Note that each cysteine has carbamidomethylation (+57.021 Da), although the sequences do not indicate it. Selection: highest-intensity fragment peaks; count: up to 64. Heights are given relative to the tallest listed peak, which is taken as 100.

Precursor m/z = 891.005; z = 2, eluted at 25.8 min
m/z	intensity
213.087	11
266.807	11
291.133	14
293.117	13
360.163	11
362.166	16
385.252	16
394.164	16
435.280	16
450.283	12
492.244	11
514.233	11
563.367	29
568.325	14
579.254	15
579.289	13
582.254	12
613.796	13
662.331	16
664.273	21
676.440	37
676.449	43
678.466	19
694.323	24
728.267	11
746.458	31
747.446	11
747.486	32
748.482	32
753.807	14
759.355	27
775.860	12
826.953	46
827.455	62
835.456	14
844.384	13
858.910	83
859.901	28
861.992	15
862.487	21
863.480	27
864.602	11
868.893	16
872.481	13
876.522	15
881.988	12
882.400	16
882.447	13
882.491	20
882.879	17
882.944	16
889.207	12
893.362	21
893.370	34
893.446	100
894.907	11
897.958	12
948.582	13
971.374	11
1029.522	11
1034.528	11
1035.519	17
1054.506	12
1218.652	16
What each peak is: y3 (385.25); y9 (1034.53); y11 (1218.65); y15++ (826.95); b4 (450.28); b5 (563.37); b6 (676.45); b7 (747.49); b8 (876.52); precursor-H2O++ (881.99); precursor-NH3++ (882.49); y15++ isotope (827.46)
Peptide: KHALLLAEAGYTQPIR
Reliability: 90%
Modifications: none; Intensity explained: 24%; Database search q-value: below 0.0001; Measured neutral mass: 1779.995 Da; Residues the ladder does not order: H2-L4, A9-Q13, P14-R16

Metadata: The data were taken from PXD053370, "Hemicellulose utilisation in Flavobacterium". Biological source: Flavobacterium sp. F52. Conditions of this sample: strain: DSM2064 (UW101); material: whole cells; medium: minimal A medium with xyloglucan. Proteins were cut into peptides with trypsin. The mass spectrometer was Orbitrap Fusion.